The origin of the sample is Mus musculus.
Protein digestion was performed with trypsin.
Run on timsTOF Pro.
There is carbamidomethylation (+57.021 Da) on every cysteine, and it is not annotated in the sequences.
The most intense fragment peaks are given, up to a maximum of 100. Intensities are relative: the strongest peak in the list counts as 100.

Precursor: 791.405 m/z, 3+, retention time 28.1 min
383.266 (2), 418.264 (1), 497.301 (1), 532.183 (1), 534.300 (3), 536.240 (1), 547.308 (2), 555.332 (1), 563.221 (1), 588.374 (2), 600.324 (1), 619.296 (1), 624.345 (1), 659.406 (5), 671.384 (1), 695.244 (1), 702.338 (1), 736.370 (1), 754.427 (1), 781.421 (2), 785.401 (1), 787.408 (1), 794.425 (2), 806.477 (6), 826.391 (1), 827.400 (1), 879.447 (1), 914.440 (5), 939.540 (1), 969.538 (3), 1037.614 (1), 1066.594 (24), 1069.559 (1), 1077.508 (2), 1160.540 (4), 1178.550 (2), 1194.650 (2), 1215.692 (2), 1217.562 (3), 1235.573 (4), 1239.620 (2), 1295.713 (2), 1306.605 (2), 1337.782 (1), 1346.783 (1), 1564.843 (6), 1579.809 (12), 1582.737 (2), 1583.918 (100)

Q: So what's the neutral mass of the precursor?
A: It is 2371.193 Da, since (m/z − 1.00728) × 3 gives that value.

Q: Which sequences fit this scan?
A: IGIVGGCQEYTGAPYFAGISALK - 0.99

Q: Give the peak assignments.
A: 1066.59 y10; 806.48 y8; 914.44 b9; 659.41 y7; 1160.54 b11-H2O; 1235.57 b12; 1217.56 b12-H2O; 969.54 y9; 588.37 y6; 383.27 b4; 1194.65 y12; 1178.55 b11; 1306.61 b13; 1295.71 y13; 1077.51 b10; 418.26 y4; 497.30 b6; 785.40 b8

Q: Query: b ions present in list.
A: b4, b6, b8, b9, b10, b11, b12 and b13.

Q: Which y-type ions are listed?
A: y4, y6, y7, y8, y9, y10, y12 and y13.